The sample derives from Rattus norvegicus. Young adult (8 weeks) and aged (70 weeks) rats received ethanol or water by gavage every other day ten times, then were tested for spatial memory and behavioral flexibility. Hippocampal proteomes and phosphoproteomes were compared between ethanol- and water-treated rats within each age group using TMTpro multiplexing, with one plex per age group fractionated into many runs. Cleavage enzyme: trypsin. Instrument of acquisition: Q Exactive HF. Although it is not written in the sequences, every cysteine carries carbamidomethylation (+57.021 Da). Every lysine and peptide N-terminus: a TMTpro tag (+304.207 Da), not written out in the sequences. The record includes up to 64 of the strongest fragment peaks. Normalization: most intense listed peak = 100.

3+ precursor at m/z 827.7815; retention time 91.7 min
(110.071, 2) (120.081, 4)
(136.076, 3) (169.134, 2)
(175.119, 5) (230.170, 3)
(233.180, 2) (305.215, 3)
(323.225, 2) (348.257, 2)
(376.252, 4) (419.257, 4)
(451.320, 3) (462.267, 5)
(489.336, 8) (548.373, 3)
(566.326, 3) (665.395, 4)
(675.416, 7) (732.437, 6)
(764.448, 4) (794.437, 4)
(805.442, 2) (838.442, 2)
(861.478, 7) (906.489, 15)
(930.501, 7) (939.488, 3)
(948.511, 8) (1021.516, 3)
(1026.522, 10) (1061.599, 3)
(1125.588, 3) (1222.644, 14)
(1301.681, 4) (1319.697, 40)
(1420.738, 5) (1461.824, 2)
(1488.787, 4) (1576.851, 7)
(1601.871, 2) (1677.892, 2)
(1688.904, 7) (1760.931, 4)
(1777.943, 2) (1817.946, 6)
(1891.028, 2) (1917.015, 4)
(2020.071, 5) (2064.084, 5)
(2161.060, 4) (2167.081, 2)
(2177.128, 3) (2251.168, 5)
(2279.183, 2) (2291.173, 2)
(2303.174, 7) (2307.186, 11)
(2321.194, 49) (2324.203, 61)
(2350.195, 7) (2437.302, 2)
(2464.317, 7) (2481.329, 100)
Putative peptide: AIWGESLTPPVSTSFTTGGLR (confidence 99%)
Molecular formula: C106[13C]7H178N26[15N]2O34 | Theoretical neutral mass: 2480.3236 Da | Mass error: -0.4 ppm | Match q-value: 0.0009 | Neutral mass: 2480.323 Da
Fragment annotation: [(120.081, "immonium F"), (175.119, "y1"), (305.215, "whole tag"), (348.257, "a1"), (376.252, "b1"), (489.336, "b2"), (675.416, "b3"), (732.437, "b4"), (838.442, "y8"), (861.478, "b5"), (930.501, "b6-H2O"), (939.488, "y9"), (948.511, "b6"), (1026.522, "y10"), (1061.599, "b7"), (1125.588, "y11"), (1222.644, "y12"), (1301.681, "y13-H2O"), (1319.697, "y13"), (1420.738, "y14"), (2481.329, "p")]